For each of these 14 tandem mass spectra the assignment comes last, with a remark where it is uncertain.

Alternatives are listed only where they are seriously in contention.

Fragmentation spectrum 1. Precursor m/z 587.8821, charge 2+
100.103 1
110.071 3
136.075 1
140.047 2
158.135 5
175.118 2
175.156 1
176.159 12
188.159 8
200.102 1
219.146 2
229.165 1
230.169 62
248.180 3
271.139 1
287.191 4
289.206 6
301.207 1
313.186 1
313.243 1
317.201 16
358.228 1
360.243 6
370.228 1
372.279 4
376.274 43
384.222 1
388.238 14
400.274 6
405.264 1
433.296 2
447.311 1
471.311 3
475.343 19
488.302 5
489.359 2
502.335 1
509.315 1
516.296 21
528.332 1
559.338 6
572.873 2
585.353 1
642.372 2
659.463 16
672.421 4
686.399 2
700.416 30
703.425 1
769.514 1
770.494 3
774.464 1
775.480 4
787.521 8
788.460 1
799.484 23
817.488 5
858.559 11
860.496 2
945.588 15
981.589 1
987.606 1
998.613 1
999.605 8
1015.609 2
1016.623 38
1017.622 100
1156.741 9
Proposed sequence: (+229.16)-GLANTLK(+229.16)
Probability correct: 70%
Peak annotations: 230.17 [cleaved tag]; 287.19 [b1]; 372.28 [a2]; 376.27 [y1]; 400.27 [b2]; 471.31 [b3]; 489.36 [y2]; 585.35 [b4]; 686.40 [b5]; 775.48 [y5]; 799.48 [b6]

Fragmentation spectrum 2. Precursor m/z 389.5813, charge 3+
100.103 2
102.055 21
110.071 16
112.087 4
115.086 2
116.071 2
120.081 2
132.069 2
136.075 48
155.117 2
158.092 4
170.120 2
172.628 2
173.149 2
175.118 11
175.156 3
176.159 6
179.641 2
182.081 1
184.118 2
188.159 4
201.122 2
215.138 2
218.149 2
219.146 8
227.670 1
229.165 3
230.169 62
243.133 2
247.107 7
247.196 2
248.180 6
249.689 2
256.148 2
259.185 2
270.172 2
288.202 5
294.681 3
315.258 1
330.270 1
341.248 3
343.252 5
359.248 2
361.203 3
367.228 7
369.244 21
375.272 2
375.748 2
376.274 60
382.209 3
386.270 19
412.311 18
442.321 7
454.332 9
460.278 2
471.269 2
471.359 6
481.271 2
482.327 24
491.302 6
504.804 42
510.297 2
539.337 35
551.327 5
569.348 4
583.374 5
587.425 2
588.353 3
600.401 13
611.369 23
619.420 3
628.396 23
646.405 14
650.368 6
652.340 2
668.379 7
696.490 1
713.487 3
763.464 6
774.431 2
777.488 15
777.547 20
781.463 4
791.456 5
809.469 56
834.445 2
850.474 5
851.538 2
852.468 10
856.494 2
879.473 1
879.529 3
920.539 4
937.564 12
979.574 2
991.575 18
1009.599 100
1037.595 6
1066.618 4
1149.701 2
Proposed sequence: none found

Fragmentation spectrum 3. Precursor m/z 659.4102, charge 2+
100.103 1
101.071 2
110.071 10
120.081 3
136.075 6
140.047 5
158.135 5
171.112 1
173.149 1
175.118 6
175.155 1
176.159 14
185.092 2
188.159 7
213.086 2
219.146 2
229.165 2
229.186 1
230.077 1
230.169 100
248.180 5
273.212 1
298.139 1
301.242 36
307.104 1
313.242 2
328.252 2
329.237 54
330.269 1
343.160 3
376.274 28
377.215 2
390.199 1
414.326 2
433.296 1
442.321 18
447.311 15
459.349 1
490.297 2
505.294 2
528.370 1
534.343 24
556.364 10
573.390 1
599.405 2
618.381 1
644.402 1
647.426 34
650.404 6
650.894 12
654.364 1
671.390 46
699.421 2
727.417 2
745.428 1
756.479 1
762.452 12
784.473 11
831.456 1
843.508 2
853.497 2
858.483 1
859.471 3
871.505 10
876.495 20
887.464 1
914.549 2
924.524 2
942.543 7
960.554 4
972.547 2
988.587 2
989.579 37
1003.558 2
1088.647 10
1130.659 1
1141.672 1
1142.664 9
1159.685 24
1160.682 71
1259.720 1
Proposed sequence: (+229.16)-VLNDTIGK(+229.16)
Probability correct: 45%
Peak annotations: 171.11 [int IG]; 230.08 [int ND]; 230.17 [cleaved tag]; 301.24 [a1]; 329.24 [b1]; 343.16 [int LND]; 376.27 [y1]; 414.33 [a2]; 433.30 [y2]; 442.32 [b2]; 528.37 [a3]; 556.36 [b3]; 647.43 [y4]; 650.40 [parent-H2O 2+]; 650.89 [parent-NH3 2+]; 654.36 [b4-NH3]; 671.39 [b4]; 745.43 [y5-NH3]; 762.45 [y5]; 858.48 [y6-H2O]; 859.47 [y6-NH3]; 876.50 [y6]; 914.55 [a7]; 924.52 [b7-H2O]; 942.54 [b7]; 972.55 [y7-NH3]; 989.58 [y7]

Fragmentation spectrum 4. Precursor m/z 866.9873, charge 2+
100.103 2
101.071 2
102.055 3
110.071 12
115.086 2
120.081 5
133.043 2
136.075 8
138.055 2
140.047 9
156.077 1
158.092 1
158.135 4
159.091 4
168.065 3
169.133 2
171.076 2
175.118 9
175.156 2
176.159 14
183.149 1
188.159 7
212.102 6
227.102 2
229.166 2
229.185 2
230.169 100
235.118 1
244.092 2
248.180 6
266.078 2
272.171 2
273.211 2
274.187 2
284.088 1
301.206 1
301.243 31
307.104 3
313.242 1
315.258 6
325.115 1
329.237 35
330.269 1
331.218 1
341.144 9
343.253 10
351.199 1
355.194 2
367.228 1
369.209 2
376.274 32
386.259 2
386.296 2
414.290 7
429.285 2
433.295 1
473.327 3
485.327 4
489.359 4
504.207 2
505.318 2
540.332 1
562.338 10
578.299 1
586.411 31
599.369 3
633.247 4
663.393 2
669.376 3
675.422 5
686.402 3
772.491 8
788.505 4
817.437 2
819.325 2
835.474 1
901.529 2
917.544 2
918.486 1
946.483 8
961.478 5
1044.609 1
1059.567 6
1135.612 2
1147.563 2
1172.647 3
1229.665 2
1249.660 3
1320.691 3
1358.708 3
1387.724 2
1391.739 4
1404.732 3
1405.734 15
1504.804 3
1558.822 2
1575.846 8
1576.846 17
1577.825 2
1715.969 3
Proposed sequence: (+229.16)-VPNEYEWPLK(+229.16)
Probability correct: 98%
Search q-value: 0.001; Species: Nematostella vectensis
Peak annotations: 102.06 [immonium E]; 136.08 [immonium Y]; 159.09 [immonium W]; 230.17 [cleaved tag]; 301.24 [a1]; 329.24 [b1]; 341.14 [int PNE]; 376.27 [y1]; 489.36 [y2]; 504.21 [int PNEY]; 540.33 [b3]; 586.41 [y3]; 633.25 [int PNEYE]; 669.38 [b4]; 772.49 [y4]; 819.33 [int PNEYEW]; 901.53 [y5]; 961.48 [b6]; 1147.56 [b7]; 1404.73 [y9]

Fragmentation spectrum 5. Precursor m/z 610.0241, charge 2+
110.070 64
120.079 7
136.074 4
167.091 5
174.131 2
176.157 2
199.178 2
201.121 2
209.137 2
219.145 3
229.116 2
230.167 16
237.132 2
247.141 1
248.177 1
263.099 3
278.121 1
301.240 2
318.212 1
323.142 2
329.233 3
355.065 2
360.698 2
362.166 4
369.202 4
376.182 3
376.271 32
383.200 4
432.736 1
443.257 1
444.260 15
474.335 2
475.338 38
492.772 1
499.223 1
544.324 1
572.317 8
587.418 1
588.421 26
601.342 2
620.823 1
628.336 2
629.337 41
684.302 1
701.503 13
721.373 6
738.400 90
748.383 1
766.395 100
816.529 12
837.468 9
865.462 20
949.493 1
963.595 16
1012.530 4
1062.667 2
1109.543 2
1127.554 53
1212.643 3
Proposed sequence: unidentified

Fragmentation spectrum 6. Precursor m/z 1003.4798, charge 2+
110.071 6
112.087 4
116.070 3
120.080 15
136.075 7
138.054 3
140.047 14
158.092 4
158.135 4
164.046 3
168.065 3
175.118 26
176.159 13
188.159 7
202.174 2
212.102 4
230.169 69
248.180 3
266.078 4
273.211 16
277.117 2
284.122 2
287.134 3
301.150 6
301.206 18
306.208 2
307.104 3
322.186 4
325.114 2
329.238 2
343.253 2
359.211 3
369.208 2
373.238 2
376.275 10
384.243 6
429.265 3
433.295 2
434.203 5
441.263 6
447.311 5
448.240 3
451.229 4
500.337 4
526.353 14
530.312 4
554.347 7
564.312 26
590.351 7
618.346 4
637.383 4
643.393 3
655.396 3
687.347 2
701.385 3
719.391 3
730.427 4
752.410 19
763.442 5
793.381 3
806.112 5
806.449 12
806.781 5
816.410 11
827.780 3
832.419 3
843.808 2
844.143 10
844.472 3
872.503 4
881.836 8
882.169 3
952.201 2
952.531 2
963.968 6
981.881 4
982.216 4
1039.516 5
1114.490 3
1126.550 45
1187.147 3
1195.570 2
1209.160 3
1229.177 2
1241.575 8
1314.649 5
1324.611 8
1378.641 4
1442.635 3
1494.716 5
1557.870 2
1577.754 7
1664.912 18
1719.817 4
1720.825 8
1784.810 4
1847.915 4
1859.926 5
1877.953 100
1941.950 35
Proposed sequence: none found

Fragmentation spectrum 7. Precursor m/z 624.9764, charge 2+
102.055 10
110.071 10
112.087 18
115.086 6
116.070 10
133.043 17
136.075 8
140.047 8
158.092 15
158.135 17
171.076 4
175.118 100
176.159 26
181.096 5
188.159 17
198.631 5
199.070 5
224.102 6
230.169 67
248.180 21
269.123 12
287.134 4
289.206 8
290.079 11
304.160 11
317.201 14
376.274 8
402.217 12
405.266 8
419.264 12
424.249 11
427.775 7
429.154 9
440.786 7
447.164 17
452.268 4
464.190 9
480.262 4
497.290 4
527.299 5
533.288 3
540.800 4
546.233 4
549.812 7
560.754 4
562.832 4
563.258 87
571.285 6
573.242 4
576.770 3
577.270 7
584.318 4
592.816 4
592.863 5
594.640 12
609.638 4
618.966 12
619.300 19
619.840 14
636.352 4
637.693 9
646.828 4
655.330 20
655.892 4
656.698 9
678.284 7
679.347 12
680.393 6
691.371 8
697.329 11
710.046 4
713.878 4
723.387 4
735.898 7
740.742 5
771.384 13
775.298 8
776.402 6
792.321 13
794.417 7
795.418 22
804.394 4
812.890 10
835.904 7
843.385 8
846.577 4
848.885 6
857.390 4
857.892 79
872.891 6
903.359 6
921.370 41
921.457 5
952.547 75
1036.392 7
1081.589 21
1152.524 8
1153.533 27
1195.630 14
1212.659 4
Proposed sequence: unassigned

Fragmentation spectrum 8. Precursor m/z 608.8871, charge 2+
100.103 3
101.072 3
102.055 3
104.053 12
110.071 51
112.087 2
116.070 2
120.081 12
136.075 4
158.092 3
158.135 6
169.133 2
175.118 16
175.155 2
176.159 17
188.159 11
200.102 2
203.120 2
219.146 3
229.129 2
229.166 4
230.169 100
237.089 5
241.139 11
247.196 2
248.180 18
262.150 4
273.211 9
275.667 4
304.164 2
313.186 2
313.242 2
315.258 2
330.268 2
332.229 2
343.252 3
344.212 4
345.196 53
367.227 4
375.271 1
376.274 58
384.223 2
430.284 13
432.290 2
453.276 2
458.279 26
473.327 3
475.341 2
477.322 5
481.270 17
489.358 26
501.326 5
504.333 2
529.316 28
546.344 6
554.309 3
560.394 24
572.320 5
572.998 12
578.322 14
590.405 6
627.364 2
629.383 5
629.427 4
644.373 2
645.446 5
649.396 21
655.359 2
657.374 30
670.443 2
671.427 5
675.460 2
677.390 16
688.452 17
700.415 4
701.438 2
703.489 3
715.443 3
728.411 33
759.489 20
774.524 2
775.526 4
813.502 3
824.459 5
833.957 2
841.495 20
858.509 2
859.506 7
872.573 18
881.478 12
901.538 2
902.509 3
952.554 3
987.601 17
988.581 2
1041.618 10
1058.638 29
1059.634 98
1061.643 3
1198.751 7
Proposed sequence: (+229.16)-DLAQALK(+229.16)
Probability correct: 90%
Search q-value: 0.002; Species: Nematostella vectensis
Peak annotations: 101.07 [immonium Q]; 230.17 [cleaved tag]; 313.19 [int LAQ]; 345.20 [b1]; 376.27 [y1]; 384.22 [int LAQA]; 430.28 [a2]; 458.28 [b2]; 489.36 [y2]; 501.33 [a3]; 529.32 [b3]; 560.39 [y3]; 629.38 [a4]; 657.37 [b4]; 670.44 [y4-H2O]; 671.43 [y4-NH3]; 688.45 [y4]; 700.42 [a5]; 728.41 [b5]; 759.49 [y5]; 813.50 [a6]; 841.50 [b6]; 872.57 [y6]

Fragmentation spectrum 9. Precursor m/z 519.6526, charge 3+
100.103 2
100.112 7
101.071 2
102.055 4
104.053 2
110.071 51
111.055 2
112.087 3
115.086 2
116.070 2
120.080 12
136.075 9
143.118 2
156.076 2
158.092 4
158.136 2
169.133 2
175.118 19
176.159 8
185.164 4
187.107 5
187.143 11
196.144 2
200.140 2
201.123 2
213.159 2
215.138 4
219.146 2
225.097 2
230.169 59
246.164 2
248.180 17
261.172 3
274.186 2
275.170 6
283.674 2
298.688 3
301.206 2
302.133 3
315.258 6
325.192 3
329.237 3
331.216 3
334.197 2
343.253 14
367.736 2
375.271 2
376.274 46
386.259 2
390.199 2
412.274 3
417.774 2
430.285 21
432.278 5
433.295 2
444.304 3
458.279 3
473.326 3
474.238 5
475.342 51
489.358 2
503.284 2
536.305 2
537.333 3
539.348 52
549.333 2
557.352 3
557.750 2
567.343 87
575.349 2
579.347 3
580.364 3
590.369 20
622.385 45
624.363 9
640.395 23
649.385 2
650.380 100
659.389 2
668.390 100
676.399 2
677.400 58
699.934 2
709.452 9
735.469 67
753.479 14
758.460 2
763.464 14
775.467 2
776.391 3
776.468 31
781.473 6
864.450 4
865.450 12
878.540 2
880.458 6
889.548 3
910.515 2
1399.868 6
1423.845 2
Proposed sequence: (+229.16)-LSHTIVSDVK(+229.16)
Probability correct: 99%
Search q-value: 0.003; Species: Nematostella vectensis
Peak annotations: 110.07 [immonium H]; 185.16 [int IV-CO]; 187.11 [int VS]; 187.14 [int TI-CO]; 213.16 [int IV]; 215.14 [int TI]; 225.10 [int SH]; 230.17 [cleaved tag]; 275.17 [b3-H2O 2+]; 302.13 [int VSD]; 315.26 [a1]; 343.25 [b1]; 376.27 [y1]; 412.27 [b2-H2O]; 430.29 [b2]; 475.34 [y2]; 539.35 [a3]; 549.33 [b3-H2O]; 567.34 [b3]; 590.37 [y3]; 640.40 [a4]; 650.38 [b4-H2O]; 659.39 [y4-H2O]; 668.39 [b4]; 677.40 [y4]; 753.48 [a5]; 758.46 [y5-H2O]; 763.46 [b5-H2O]; 776.47 [y5]; 781.47 [b5]; 889.55 [y6]

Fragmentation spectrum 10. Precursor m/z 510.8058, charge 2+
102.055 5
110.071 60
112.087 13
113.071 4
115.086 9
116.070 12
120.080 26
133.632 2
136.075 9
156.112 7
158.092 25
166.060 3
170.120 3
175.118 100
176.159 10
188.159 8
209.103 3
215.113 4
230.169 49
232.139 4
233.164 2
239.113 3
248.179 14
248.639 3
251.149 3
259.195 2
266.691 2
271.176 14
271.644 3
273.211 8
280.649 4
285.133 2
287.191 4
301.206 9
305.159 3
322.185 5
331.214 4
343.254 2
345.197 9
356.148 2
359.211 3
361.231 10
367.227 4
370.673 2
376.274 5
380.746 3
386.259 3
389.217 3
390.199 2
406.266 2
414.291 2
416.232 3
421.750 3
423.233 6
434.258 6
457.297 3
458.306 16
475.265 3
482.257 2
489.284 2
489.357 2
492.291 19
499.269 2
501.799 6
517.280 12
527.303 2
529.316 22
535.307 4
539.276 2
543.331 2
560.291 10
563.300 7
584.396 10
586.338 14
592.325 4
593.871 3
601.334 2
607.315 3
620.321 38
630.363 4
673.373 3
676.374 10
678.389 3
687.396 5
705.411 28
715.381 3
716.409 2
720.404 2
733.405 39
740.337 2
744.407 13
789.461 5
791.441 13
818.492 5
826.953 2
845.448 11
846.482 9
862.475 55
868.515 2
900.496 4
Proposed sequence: (+229.16)-ALDGFLR
Probability correct: 75%
Peak annotations: 112.09 [immonium R-NH3]; 120.08 [immonium F]; 158.09 [y1-NH3]; 175.12 [y1]; 230.17 [cleaved tag]; 271.18 [y2-NH3]; 273.21 [a1]; 301.21 [b1]; 414.29 [b2]; 475.27 [y4-NH3]; 492.29 [y4]; 501.80 [parent-H2O 2+]; 529.32 [b3]; 586.34 [b4]; 607.32 [y5]; 705.41 [a5]; 720.40 [y6]; 733.41 [b5]; 818.49 [a6]; 846.48 [b6]

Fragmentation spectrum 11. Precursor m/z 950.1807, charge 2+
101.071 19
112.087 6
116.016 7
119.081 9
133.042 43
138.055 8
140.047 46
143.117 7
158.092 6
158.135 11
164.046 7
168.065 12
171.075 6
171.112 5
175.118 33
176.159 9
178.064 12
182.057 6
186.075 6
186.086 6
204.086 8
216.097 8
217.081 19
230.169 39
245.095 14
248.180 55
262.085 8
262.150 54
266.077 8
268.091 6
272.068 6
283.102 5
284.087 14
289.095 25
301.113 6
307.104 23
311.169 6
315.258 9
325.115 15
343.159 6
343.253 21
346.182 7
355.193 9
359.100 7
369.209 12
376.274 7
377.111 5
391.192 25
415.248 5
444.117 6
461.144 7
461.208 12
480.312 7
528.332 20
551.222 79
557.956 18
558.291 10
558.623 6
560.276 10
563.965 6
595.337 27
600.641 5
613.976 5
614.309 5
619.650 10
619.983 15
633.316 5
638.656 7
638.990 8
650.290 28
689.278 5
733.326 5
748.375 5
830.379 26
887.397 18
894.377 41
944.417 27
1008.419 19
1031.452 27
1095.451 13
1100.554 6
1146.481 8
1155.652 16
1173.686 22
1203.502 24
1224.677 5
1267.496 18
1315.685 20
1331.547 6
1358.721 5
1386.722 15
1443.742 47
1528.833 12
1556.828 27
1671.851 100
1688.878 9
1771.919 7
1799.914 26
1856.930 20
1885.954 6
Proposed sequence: unknown

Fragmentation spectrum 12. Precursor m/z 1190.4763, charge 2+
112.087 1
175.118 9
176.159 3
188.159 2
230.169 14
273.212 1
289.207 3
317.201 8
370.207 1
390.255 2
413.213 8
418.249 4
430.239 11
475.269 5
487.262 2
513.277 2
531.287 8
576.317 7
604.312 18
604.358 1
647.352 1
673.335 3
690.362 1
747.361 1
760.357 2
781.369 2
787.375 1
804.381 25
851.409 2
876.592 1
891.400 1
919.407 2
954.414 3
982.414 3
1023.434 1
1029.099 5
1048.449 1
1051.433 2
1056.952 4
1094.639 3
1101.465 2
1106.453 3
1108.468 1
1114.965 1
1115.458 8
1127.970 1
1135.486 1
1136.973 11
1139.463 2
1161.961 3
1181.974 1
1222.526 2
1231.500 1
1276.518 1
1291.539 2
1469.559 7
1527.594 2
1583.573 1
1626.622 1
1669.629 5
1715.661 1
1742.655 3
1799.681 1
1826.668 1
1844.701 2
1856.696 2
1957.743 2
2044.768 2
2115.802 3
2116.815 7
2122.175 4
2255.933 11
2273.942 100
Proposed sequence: none found

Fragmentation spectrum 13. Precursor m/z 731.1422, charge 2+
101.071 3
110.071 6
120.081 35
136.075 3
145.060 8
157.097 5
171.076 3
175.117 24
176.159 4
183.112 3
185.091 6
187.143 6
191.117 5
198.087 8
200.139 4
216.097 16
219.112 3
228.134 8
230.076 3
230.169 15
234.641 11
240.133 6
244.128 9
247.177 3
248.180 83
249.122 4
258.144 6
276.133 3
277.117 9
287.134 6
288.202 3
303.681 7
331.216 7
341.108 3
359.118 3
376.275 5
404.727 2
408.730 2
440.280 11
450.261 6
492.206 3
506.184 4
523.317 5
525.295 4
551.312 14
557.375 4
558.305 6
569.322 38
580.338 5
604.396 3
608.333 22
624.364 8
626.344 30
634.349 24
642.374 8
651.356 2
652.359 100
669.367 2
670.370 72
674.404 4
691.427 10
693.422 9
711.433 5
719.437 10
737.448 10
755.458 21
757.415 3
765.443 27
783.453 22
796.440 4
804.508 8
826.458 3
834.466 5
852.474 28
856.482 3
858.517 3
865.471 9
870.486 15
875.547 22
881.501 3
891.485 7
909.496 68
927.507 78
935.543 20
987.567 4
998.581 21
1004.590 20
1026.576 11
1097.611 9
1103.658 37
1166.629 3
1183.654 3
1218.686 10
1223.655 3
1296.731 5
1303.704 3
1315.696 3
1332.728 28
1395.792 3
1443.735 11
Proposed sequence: unidentified

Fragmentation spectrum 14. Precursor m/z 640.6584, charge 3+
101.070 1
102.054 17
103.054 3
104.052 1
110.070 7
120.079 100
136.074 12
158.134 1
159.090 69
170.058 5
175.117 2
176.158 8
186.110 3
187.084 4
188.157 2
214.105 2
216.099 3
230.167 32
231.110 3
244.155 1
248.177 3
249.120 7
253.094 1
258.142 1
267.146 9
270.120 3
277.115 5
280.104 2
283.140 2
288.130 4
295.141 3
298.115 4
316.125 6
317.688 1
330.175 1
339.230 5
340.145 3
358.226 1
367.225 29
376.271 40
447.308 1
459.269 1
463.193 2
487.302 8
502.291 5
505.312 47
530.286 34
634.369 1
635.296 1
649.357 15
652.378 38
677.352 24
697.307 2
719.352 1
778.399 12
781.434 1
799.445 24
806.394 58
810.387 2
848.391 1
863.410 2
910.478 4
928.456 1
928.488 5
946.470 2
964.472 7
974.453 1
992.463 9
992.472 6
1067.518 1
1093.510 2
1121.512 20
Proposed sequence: (+229.16)-HYFEWEFFEK(+229.16)
Probability correct: 99%
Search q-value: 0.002; Species: Nematostella vectensis
Peak annotations: 102.05 [immonium E]; 110.07 [immonium H]; 120.08 [immonium F]; 136.07 [immonium Y]; 159.09 [immonium W]; 230.17 [cleaved tag]; 244.16 [y2-H2O 2+]; 249.12 [int FE-CO]; 267.15 [int FF-CO]; 277.12 [int FE]; 288.13 [int EW-CO]; 295.14 [int FF]; 298.12 [int EW-H2O]; 316.13 [int EW]; 317.69 [y3-H2O 2+]; 330.18 [b3-H2O 2+]; 339.23 [a1]; 367.23 [b1]; 376.27 [y1]; 463.19 [int FEW]; 487.30 [y2-H2O]; 502.29 [a2]; 505.31 [y2]; 530.29 [b2]; 634.37 [y3-H2O]; 649.36 [a3]; 652.38 [y3]; 677.35 [b3]; 778.40 [a4]; 781.43 [y4-H2O]; 799.45 [y4]; 806.39 [b4]; 910.48 [y5-H2O]; 928.49 [y5]; 964.47 [a5]; 974.45 [b5-H2O]; 992.47 [b5]; 1093.51 [a6]; 1121.51 [b6]

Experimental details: Origin (species): Nematostella vectensis. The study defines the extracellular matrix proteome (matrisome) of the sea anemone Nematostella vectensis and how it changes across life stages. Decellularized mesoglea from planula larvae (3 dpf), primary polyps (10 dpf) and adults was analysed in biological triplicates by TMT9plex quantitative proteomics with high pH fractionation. Digested with trypsin. Mass spectrometer used: Q Exactive.